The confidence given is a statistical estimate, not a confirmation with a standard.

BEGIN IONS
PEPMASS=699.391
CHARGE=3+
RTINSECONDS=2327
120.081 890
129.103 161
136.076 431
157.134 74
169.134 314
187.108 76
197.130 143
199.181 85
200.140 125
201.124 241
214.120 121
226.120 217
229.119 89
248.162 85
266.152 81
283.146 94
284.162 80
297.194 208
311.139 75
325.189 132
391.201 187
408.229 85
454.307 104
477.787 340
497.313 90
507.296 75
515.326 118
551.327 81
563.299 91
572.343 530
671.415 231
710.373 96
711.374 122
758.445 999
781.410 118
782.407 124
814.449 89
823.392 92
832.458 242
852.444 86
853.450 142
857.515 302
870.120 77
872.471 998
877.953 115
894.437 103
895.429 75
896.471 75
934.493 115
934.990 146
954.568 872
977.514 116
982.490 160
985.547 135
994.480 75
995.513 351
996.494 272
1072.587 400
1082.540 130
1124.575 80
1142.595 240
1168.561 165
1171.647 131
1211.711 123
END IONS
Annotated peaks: 120.081 Imm-F | 129.103 y1-18 | 136.076 Imm-Y | 169.134 internal-PV-28 | 187.108 internal-VS | 197.130 internal-PV | 214.120 internal-VN | 248.162 y2 | 283.146 internal-FY-28 | 284.162 b5-17^2+ | 311.139 internal-FY | 325.189 internal-GGPI | 477.787 y10^2+ | 497.313 y5-18 | 515.326 y5 | 551.327 y11^2+ | 572.343 y6 | 671.415 y7 | 758.445 y8 | 814.449 b7-18 | 832.458 b7 | 857.515 y9 | 954.568 y10 | 977.514 b8-18 | 1124.575 b9-18 | 1142.595 b9
Best candidate: EKVNLTFYFPVSVGGPITK 0.98
PTMs: none | Explained intensity: 53% | Bonds covered: 9 of 18 | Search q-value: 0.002 | Peptide ends: one end was not made by the enzyme | Residues whose order the peaks leave open: E1-F7, G15-I17, T18-K19

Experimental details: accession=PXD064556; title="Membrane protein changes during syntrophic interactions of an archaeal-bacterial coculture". Species listed for the study: Nitratidesulfovibrio vulgaris str. Hildenborough and Methanococcus maripaludis S2. The sample: material: whole cells; medium: CCMA medium, anaerobic, 37 °C; time: stationary phase. Digest: trypsin. The instrument in this experiment was Orbitrap Exploris 480; ions were fragmented by HCD.